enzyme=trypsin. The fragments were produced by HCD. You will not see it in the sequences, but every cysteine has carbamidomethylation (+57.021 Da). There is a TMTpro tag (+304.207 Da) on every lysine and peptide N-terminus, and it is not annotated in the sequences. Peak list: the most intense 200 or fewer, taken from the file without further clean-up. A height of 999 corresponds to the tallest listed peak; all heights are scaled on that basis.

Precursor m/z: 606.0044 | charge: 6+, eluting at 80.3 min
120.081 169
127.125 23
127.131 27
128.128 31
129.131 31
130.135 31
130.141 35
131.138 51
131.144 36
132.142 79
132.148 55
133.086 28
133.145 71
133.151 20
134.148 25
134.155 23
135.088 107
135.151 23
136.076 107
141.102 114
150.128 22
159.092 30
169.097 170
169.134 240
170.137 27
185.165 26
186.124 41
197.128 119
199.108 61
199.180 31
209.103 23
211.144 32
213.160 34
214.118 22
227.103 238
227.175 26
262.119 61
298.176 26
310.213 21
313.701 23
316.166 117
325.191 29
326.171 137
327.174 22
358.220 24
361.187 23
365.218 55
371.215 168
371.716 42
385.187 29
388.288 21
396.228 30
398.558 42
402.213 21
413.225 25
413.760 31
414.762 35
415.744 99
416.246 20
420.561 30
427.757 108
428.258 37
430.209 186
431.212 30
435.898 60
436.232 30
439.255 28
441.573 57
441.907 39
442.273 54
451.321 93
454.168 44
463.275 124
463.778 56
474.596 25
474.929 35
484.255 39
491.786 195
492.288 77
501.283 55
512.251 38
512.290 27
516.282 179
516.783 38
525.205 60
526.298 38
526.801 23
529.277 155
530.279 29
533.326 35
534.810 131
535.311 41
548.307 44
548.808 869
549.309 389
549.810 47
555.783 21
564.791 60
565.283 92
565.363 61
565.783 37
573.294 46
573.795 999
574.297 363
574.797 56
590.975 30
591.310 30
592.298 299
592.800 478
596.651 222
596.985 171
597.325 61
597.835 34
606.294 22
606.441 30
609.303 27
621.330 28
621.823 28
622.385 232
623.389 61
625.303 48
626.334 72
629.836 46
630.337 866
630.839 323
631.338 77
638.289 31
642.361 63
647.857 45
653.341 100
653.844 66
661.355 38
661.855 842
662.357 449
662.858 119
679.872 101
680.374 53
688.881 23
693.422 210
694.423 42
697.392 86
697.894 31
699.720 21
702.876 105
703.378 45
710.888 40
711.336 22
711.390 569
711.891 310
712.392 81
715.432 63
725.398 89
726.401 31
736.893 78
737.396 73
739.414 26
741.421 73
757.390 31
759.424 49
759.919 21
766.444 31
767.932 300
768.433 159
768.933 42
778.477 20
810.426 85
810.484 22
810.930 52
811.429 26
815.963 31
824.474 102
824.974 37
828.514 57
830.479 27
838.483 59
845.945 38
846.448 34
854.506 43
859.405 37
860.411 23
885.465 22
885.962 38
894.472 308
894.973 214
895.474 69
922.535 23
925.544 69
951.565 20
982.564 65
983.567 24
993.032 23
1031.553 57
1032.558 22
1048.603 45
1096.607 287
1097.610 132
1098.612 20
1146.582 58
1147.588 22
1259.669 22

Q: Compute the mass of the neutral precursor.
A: With 1.00728 as the proton mass, (m/z − 1.00728) × 6 = 3629.983 Da.

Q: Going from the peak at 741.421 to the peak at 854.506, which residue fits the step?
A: It works out to 113.085, which fits leucine or isoleucine (L/I) (residue mass 113.084).

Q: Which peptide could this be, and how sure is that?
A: HIADLAGNPEVILPVPAFNVIN(deam)GGSHAGNK
Estimated probability: 99%
Runners-up: none

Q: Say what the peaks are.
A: 573.795 -> y(9)++, 548.808 -> b(8)++, 630.337 -> y(10)++, 661.855 -> b(10)++, 711.390 -> b(11)++, 662.357 -> b(10)++ iso1, 549.309 -> b(8)++ iso1, 574.297 -> y(9)++ iso1, 630.839 -> y(10)++ iso1, 711.891 -> b(11)++ iso1, 894.472 -> y(15)++, 767.932 -> b(12)++, 1096.607 -> b(8), 169.134 -> PV-CO internal, 227.103 -> PE internal, 622.385 -> y(3), 596.651 -> y(15)+++, 894.973 -> y(15)++ iso1, 693.422 -> y(4), 491.786 -> b(7)++, 430.209 -> PAFN internal, 516.282 -> y(8)++, 596.985 -> y(15)+++ iso1, 169.097 -> PA internal, 120.081 -> imm. F, 371.215 -> b(4)++, 768.433 -> b(12)++ iso1, 529.277 -> PAFNV internal, 326.171 -> PEV internal, 1097.610 -> b(8) iso1, 463.275 -> b(6)++, 662.858 -> b(10)++ iso2, 197.128 -> PV internal, 316.166 -> PAF internal, 141.102 -> PA-CO internal, 427.757 -> b(5)++, 702.876 -> b(11)-NH3++, 824.474 -> b(13)++, 679.872 -> y(11)++, 653.341 -> b(10)-NH3++, 415.744 -> y(5)++, 451.321 -> y(1), 565.283 -> y(9)-NH3++, 810.426 -> y(13)++, 712.392 -> b(11)++ iso2, 132.142 -> tag reporter, 736.893 -> y(12)++, 492.288 -> b(7)++ iso1, 631.338 -> y(10)++ iso2, 737.396 -> y(12)++ iso1, 741.421 -> b(4), 626.334 -> PVPAFN internal, 133.145 -> tag reporter, 895.474 -> y(15)++ iso2, 925.544 -> b(6), 653.844 -> b(10)-NH3++ iso1, 982.564 -> b(7), 642.361 -> PAFNVI internal, 623.389 -> y(3) iso1, 565.363 -> y(2), 262.119 -> FN internal, 597.325 -> y(15)+++ iso2, 199.108 -> PE-CO internal, 564.791 -> y(9)-H2O++, 1146.582 -> y(9), 1031.553 -> y(8), 574.797 -> y(9)++ iso2, 463.778 -> b(6)++ iso1, 365.218 -> PVPA internal, 132.148 -> tag reporter, 442.273 -> b(1), 680.374 -> y(11)++ iso1, 810.930 -> y(13)++ iso1, 131.138 -> tag reporter, 759.424 -> b(12)-NH3++, 549.810 -> b(8)++ iso2, 703.378 -> b(11)-NH3++ iso1, 854.506 -> b(5), 371.716 -> b(4)++ iso1, 694.423 -> y(4) iso1, 768.933 -> b(12)++ iso2, 186.124 -> NV-CO internal, 516.783 -> y(8)++ iso1, 845.945 -> y(14)++, 885.962 -> y(15)-NH3++, 428.258 -> b(5)++ iso1, 824.974 -> b(13)++ iso1, 565.783 -> y(9)-NH3++ iso1, 131.144 -> tag reporter, 130.141 -> tag reporter, 213.160 -> VI internal, 846.448 -> y(14)++ iso1, 211.144 -> LP internal, 128.128 -> tag reporter, 130.135 -> tag reporter, 815.963 -> b(13)-NH3++, 129.131 -> tag reporter, 199.180 -> IL-CO internal, 420.561 -> y(10)+++, 431.212 -> PAFN internal iso1, 530.279 -> PAFNV internal iso1, 439.255 -> PEVI internal, 621.823 -> y(10)-NH3++, 621.330 -> y(10)-H2O++, 512.290 -> PVPAF internal, 830.479 -> y(5), 170.137 -> PV-CO internal iso1, 127.131 -> tag reporter, 227.175 -> IL internal, 811.429 -> y(13)++ iso2, 185.165 -> VI-CO internal, 134.148 -> tag reporter, 983.567 -> b(7) iso1, 135.151 -> tag reporter, 361.187 -> FNV internal, 127.125 -> tag reporter, 313.701 -> b(3)++, 134.155 -> tag reporter, 209.103 -> HA internal, 922.535 -> b(15)++, 214.118 -> NV internal, 1147.588 -> y(9) iso1, 1259.669 -> y(10), 1032.558 -> y(8) iso1, 885.465 -> y(15)-H2O++, 327.174 -> PEV internal iso1, 310.213 -> LPV internal, 759.919 -> b(12)-NH3++ iso1, 699.720 -> y(18)+++, 416.246 -> y(5)++ iso1, 133.151 -> tag reporter, 1098.612 -> b(8) iso2